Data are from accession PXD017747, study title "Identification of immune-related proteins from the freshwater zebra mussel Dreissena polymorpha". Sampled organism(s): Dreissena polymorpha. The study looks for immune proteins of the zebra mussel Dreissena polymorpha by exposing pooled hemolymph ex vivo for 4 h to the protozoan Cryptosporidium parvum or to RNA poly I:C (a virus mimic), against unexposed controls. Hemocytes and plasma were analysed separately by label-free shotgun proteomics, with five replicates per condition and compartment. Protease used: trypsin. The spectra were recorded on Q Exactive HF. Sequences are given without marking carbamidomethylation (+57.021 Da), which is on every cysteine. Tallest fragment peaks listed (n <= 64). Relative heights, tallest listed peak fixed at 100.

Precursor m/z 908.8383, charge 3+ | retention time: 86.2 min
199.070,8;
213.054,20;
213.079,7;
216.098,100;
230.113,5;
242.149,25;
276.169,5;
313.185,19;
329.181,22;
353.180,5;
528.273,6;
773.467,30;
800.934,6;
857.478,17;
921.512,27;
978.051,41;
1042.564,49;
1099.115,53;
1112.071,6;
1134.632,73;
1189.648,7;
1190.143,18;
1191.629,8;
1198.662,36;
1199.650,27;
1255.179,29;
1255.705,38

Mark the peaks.
ion	m/z
y2	276.17
y6	773.47
y13 2+	800.93
y14 2+	857.48
y15 2+	921.51
y16 2+	978.05
y17 2+	1042.56
y18 2+	1099.12
y19 2+	1134.63
y20 2+	1198.66
b2	216.10
b3	329.18
b5	528.27
y20-H2O 2+	1189.65
y20-NH3 2+	1190.14
b2-NH3	199.07
internal-QL	242.15
internal-LQA	313.19

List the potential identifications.
SQLQALEIQLLQQELTDLREVTR - 0.99

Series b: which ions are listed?
b2, b3 and b5.